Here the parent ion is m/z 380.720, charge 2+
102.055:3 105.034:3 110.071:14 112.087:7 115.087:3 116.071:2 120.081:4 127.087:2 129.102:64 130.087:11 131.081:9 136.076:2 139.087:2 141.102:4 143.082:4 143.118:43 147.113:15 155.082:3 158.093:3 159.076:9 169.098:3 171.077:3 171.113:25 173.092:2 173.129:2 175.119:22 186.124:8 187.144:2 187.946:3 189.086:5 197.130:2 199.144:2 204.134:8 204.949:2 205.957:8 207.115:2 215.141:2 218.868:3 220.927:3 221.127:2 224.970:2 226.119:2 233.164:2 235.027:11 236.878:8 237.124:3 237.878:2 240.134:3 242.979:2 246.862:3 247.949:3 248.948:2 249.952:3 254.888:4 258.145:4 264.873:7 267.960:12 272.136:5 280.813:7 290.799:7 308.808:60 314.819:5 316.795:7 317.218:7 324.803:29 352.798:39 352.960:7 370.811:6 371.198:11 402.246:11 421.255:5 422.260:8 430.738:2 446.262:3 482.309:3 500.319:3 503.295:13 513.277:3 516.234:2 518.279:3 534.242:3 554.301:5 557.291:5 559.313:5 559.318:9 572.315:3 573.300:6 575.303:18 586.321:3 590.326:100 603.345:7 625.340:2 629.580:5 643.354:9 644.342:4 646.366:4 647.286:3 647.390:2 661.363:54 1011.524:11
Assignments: 175.119 [y1 +R], 402.246 [y3 +LN], 503.295 [y4 +T], 590.326 [y5 +S], 661.363 [y6 +A], 171.113 [b2 +VA], 258.145 [b3 +S], 586.321 [b6 +TLN], 158.093 [y1-NH3], 272.136 [y2-NH3], 572.315 [y5-H2O], 573.300 [y5-NH3], 643.354 [y6-H2O], 644.342 [y6-NH3], 240.134 [b3-H2O], 143.118 [a2], 112.087 [R-NH3 immonium]
Potential peptides: {"VASTLNR": 0.98}
PTMs: none | Chemical formula: C31H57N11O11 | Explained intensity: 35% | Cleavages seen: 5 of 6 | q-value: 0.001 | Observed mass: 759.425 Da

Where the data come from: Peptides were generated by digestion with trypsin. Where isotope peaks gave a fragment's charge, it was converted to its singly charged m/z.